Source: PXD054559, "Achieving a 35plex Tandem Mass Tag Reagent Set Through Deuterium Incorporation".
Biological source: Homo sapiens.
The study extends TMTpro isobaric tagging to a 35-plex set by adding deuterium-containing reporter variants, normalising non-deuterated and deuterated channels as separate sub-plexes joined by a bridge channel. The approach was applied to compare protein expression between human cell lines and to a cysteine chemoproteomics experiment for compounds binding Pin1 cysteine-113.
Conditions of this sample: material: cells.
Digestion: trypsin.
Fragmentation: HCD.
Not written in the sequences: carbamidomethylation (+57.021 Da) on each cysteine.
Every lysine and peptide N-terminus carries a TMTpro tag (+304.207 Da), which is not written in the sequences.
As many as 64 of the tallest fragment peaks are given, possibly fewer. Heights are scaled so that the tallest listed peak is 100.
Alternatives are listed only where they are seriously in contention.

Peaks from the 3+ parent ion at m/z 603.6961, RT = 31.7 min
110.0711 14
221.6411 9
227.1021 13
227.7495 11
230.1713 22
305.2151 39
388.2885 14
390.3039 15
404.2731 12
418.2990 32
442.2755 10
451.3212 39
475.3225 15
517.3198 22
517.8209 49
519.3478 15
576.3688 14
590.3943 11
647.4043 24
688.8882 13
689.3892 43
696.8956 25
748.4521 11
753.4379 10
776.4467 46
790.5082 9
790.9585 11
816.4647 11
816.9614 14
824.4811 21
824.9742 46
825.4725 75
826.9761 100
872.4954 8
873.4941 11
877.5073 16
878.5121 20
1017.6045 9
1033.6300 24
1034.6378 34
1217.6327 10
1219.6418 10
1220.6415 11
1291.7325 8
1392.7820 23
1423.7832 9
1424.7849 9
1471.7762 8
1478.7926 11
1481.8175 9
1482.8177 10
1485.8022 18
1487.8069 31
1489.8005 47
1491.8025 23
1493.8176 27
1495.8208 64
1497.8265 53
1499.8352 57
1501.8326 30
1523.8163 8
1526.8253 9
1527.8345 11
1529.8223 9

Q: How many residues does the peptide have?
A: 10 amino acid residues.

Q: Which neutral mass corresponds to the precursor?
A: 1808.066 Da, i.e. (m/z − 1.00728) × 3.

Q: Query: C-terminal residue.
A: Lysine (K)

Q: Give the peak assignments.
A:
mz,ion
451.32,y1
404.27,y4++
1033.63,y6
517.32,y6++
418.30,b1
519.35,b2
647.40,b3
776.45,b4
873.49,b5
590.39,y2-NH3
790.51,y4-NH3
390.30,a1
748.45,a4
305.22,cleaved tag

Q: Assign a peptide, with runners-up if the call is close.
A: LTQEPESIRK, 99%

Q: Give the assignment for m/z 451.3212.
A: At m/z 451.3212: y1, corresponding to the last residue (K), charge 1+.

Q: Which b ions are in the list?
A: b1, b2, b3, b4 and b5.

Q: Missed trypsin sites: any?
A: Number missed: 1, directly after R9.

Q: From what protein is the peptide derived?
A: Clathrin light chain B (CLTB, P09497), residues 96 to 105.